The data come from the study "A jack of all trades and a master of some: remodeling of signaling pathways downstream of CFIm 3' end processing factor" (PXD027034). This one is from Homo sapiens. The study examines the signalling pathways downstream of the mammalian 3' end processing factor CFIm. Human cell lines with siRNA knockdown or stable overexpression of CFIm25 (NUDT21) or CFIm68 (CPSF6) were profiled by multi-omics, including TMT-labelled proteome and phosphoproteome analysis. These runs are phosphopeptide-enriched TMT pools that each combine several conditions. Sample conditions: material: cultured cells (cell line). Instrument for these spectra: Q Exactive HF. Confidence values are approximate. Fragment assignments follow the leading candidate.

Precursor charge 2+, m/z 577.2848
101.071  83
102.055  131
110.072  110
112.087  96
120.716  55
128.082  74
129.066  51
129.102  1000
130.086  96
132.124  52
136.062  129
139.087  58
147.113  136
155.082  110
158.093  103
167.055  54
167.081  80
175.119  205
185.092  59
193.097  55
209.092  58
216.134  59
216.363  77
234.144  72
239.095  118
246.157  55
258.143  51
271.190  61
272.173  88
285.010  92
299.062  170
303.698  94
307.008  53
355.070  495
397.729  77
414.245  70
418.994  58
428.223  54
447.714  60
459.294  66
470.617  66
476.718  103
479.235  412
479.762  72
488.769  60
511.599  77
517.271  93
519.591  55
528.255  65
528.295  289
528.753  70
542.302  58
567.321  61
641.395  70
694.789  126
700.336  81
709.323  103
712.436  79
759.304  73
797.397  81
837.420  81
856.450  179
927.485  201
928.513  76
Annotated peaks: -
Matches: no reliable match